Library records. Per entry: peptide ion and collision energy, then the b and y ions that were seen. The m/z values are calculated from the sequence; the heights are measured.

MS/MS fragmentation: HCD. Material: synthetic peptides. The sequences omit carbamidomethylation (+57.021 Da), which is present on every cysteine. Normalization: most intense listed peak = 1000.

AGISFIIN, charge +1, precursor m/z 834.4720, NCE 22
- 589.334 , 1000 [b6]
- 702.419 , 610 [b7]
- 476.250 , 330 [b5]
- 506.297 , 70 [y4]
- 359.229 , 60 [y3]
- 246.145 , 50 [y2]
- 593.329 , 40 [y5]

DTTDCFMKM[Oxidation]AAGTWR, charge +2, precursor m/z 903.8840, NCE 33
- 661.342 , 1000 [y6]
- 175.119 , 919 [y1]
- 808.377 , 784 [y7]
- 936.472 , 648 [y8]
- 519.267 , 622 [y4]
- 590.305 , 622 [y5]
- 217.082 , 567 [b2]
- 687.809 , 432 [y11^2]
- 1067.512 , 432 [y9]
- 1214.581 , 432 [y10]
- 433.157 , 324 [b4]
- 593.187 , 324 [b5]
- 740.256 , 270 [b6]
- 795.847 , 243 [y13^2]
- 871.296 , 243 [b7]
- 361.198 , 216 [y2]
- 1489.638 , 189 [y12]
- 318.130 , 162 [b3]

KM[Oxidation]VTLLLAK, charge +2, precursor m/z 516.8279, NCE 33
- 218.150 , 1000 [y2]
- 757.518 , 934 [y7]
- 147.113 , 886 [y1]
- 702.422 , 869 [b6]
- 658.450 , 508 [y6]
- 904.554 , 476 [y8]
- 331.234 , 459 [y3]
- 589.338 , 426 [b5]
- 815.506 , 328 [b7]
- 444.318 , 213 [y4]
- 276.138 , 164 [b2]
- 557.402 , 164 [y5]
- 886.543 , 131 [b8]
- 375.206 , 98 [b3]
- 452.780 , 49 [y8^2]
- 351.715 , 33 [b6^2]
- 408.257 , 33 [b7^2]
- 476.254 , 33 [b4]